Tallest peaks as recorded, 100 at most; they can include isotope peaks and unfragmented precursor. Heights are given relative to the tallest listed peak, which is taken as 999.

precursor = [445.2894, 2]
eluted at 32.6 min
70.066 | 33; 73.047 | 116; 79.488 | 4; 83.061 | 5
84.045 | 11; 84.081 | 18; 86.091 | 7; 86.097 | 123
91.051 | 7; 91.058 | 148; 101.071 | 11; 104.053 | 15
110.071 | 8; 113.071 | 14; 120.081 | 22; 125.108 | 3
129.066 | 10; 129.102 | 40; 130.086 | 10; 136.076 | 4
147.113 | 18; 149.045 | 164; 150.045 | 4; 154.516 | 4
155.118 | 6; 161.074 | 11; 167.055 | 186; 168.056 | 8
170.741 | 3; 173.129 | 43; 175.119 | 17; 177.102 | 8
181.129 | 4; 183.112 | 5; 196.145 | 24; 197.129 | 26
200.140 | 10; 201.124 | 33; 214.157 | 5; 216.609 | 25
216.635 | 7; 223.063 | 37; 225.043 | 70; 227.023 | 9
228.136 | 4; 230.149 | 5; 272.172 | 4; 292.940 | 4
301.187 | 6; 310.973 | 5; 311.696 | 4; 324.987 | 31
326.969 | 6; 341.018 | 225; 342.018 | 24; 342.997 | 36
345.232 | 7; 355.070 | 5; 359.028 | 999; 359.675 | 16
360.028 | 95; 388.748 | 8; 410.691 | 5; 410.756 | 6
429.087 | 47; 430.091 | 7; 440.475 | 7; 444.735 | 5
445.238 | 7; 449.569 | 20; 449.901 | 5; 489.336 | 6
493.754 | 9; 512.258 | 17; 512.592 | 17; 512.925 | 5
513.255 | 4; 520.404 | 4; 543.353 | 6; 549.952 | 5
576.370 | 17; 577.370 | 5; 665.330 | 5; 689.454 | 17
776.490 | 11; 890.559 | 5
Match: LSLSTKLK
Match probability: 0.90
Also possible: -
Elemental formula: C40H76N10O12 | Intensity explained: 12% | Taxon: Mus musculus
Annotated peaks:
- y1, 147.113
- y4, 489.336
- y5, 576.370
- y6, 689.454
- y6^2, 345.232
- y7, 776.490
- y7^2, 388.748
- b2, 201.124
- y1-H2O, 129.102
- y1-NH3, 130.086
- b2-H2O, 183.112
- a2, 173.129
- immonium K-NH3, 84.081
- immonium L/I, 86.097
- y5 iso1, 577.370

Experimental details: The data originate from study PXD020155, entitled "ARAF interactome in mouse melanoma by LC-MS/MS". The specimen is from Mus musculus. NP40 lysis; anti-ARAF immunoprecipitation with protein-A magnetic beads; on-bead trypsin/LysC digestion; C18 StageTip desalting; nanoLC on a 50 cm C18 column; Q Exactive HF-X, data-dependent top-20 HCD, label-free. The sample: strain: NRAS-mutated mouse melanoma cells; material: cultured melanoma cells; medium: HAM F-12 with 10% fetal bovine serum; extract: anti-ARAF immunoprecipitation, on-bead tryptic digest. The digesting enzyme was trypsin. The mass spectrometer used was Q Exactive HF-X, with HCD as the fragmentation method.